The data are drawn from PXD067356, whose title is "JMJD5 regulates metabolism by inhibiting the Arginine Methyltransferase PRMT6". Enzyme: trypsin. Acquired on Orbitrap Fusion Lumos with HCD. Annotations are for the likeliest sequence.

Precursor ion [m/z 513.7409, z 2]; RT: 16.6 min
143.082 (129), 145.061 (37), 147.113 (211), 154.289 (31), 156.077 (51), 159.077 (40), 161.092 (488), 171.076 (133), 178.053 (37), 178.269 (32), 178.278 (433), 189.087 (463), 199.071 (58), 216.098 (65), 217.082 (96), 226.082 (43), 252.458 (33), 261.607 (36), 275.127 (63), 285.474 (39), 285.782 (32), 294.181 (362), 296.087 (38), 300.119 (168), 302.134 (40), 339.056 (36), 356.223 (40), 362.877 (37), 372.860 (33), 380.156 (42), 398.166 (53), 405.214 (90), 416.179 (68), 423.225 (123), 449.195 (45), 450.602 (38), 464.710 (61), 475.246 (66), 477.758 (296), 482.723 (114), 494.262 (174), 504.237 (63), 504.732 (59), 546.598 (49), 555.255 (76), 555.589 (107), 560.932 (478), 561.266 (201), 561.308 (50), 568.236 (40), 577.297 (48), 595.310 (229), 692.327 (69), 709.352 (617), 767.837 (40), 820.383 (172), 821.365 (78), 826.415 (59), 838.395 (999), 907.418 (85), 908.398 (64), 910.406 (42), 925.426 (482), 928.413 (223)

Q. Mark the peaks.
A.
147.113  y1
161.092  a2
171.076  b2-H2O
189.087  b2
199.071  internal SE-H2O
216.098  internal NT
217.082  internal SE
294.181  y2
300.119  b3-H2O
302.134  internal TAE
405.214  y3-H2O
416.179  internal ENTA
423.225  y3
494.262  y4
504.732  precursor-H2O²⁺
577.297  y5-H2O
595.310  y5
692.327  y6-NH3
709.352  y6
820.383  y7-H2O
821.365  y7-NH3
838.395  y7
907.418  y8-H2O
908.398  y8-NH3
925.426  y8

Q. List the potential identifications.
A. TSENTAEFK (almost certain)